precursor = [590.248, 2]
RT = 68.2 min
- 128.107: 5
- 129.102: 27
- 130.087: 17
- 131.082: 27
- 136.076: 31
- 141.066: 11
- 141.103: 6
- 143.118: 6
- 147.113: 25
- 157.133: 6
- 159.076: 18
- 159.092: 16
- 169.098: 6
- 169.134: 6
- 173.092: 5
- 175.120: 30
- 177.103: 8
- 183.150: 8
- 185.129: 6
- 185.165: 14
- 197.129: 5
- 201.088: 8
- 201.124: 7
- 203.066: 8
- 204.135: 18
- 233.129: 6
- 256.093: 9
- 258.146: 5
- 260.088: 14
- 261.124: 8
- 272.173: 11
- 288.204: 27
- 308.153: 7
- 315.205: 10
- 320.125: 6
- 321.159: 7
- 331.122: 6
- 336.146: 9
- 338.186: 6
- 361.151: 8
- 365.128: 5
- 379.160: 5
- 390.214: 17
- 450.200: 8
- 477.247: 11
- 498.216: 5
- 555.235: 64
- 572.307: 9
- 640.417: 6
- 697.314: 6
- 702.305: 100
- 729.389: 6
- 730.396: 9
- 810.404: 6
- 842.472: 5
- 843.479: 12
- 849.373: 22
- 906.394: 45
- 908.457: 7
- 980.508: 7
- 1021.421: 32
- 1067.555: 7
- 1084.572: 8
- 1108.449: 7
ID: ASDGFFGC[Carbamidomethyl]YR
P(correct): 99%
Modifications: carbamidomethylation on C8
Elemental formula: C52H70N14O16S
Calculated monoisotopic mass: 1178.4815 Da
Cleavages seen: 9 of 9
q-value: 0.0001
Neutral mass: 1178.481 Da
Order not fixed by the main ion series: none
Labelled peaks:
ion	m/z
a(2)	131.082
imm Y	136.076
b(2)-H2O	141.066
b(2)	159.076
y(1)	175.120
SD internal	203.066
b(3)-H2O	256.093
SDG internal	260.088
DGF internal	320.125
y(2)-NH3	321.159
b(4)	331.122
y(2)	338.186
FGC[Carbamidomethyl] internal	365.128
y(3)	498.216
y(4)	555.235
y(5)	702.305
y(6)	849.373
y(7)	906.394
y(8)	1021.421
y(9)	1108.449

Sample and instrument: Organism of origin: Bombyx mori. Sample details: material: whole animal; time: pupa, day 3 post-pupation; stage: pupa. Proteolytic enzyme: trypsin. Instrument used: Orbitrap Exploris 480. Fragmentation used: HCD.